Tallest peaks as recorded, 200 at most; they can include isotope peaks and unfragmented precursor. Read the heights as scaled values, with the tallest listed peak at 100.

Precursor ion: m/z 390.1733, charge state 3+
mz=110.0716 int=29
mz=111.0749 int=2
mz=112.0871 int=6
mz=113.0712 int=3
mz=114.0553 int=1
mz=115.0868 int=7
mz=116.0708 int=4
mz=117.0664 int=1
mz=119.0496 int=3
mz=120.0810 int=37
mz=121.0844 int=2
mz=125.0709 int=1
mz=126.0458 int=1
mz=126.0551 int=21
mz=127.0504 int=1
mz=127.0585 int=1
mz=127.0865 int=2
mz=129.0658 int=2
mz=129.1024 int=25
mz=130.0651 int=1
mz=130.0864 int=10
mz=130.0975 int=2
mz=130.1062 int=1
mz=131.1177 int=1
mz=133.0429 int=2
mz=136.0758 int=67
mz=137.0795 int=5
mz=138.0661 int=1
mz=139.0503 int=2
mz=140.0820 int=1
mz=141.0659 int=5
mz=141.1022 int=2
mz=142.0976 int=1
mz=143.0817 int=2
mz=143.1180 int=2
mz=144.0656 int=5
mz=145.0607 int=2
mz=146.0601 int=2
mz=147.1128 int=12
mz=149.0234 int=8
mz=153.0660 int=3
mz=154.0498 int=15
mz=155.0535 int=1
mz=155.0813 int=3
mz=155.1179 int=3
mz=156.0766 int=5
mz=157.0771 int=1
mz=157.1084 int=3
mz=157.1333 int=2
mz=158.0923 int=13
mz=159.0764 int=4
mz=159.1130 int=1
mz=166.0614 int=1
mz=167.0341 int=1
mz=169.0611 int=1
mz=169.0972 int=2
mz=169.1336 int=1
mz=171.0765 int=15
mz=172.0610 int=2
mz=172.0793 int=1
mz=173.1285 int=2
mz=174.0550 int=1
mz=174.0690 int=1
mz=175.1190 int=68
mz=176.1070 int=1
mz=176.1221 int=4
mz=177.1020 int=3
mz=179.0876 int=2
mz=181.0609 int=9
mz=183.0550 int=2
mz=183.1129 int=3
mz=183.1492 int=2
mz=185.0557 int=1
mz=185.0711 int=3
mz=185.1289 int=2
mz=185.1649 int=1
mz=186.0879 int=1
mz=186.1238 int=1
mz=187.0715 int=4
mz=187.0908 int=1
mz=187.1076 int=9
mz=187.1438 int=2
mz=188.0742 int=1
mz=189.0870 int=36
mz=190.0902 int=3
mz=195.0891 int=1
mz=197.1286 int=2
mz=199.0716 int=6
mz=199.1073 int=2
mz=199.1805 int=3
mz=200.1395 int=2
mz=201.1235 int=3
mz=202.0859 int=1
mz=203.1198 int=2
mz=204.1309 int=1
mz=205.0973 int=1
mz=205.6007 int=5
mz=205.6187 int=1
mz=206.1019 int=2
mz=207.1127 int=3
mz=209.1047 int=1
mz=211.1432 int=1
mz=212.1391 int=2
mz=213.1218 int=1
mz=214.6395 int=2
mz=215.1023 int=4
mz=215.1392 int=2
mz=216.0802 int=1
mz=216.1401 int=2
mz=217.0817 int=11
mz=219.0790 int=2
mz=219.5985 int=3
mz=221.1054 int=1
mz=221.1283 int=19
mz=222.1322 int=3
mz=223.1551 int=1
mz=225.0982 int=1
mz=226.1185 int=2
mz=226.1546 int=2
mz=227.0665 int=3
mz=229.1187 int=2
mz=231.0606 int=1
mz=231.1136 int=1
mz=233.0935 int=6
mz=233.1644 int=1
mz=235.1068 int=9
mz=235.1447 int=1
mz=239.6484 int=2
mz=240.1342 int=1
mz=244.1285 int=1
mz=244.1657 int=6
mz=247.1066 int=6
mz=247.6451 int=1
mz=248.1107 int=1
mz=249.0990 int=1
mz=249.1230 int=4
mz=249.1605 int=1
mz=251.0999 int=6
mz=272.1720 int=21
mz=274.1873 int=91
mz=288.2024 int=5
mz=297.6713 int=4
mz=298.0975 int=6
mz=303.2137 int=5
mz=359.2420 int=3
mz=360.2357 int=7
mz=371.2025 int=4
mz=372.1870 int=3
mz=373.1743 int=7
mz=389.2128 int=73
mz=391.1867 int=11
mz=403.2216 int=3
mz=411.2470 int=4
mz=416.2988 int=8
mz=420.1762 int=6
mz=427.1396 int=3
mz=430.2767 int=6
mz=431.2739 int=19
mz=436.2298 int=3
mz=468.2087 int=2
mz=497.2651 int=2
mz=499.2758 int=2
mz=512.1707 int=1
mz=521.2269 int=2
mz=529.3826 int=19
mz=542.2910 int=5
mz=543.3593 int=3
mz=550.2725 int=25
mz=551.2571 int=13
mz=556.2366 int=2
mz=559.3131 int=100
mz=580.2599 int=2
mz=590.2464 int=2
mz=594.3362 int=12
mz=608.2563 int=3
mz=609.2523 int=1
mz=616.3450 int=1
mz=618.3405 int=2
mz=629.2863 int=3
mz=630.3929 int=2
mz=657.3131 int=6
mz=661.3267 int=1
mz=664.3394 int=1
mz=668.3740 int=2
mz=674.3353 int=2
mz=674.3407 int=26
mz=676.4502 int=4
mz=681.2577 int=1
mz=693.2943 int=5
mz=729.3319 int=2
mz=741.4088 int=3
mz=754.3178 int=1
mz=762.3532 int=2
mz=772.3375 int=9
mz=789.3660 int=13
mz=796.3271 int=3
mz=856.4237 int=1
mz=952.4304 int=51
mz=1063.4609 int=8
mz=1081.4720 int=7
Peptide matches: {"SEYDDMRPR": "high, 99%"}
Chemical formula: C47H73N15O18S; Error: +0.2 ppm; Matched intensity: 36%; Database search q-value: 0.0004; Measured neutral mass: 1167.498 Da; Stretches of unproven order: none
Explained peaks:
559.3131 y4
175.1190 y1
136.0758 imm. Y
952.4304 y7
189.0870 a2
674.3407 y5
272.1720 y2
789.3660 y6
158.0923 y1-NH3
217.0817 b2
772.3375 y6-NH3
1063.4609 y8-H2O
1081.4720 y8
112.0871 imm. R-NH3
657.3131 y5-NH3
199.0716 b2-H2O
137.0795 imm. Y M+1
542.2910 y4-NH3
411.2470 y3-NH3
176.1221 y1 M+1
190.0902 a2 M+1
157.1084 y1-H2O
214.6395 y3++
468.2087 y7-NH3++
231.0606 internal DD

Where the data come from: Organisms in this study: Spodoptera frugiperda and Trichoplusia ni. Sample conditions: strain: Sf21; material: cells; extract: tryptic peptides, high pH reversed-phase prefractionated; method: MaxQuant Andromeda peak list, HCD FTMS. The proteins were cleaved with trypsin. Multiply charged fragments may be listed at their singly charged m/z, since the data were charge-deconvoluted.